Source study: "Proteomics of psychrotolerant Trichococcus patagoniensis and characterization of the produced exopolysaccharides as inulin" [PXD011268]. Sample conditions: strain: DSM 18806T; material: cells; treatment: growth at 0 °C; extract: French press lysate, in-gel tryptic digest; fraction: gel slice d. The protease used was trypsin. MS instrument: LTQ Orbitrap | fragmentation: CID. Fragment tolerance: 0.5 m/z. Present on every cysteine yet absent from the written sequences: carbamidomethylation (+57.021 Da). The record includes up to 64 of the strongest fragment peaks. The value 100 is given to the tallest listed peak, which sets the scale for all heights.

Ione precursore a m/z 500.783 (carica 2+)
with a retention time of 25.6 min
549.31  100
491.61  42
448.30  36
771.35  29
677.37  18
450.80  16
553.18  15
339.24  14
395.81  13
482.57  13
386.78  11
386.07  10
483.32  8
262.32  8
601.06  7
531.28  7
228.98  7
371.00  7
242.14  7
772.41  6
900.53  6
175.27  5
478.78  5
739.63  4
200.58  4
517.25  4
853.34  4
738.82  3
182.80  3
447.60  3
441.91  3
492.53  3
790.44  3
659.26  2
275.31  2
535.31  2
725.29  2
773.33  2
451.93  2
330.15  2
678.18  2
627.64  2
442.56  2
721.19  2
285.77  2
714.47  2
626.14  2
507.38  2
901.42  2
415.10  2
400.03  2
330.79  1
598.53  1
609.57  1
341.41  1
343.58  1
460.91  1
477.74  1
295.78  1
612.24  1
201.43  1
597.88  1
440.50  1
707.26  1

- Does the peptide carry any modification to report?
  Yes, list cyclisation to pyroglutamate on the N-terminus.

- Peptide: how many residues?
  It has 8 residues.

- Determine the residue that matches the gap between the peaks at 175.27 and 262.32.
  They sit 87.05 apart, and that matches serine (S) (residue mass 87.03).

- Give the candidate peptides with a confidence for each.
  * [-17.0265]-QVIKTWSR (confidence 99%)

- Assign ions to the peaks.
  175.27	y1
262.32	y2
448.30	y3
549.31	y4
275.31	y4++
677.37	y5
339.24	y5++
790.44	y6
395.81	y6++
553.18	b5
739.63	b6
531.28	y4-H2O
386.78	y6-H2O++
535.31	b5-H2O
491.61	precursor-H2O++
678.18	y5 13C

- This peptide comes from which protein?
  Small ribosomal subunit protein uS19 (rpsS, A0A2T5IP91), residues 29 to 36.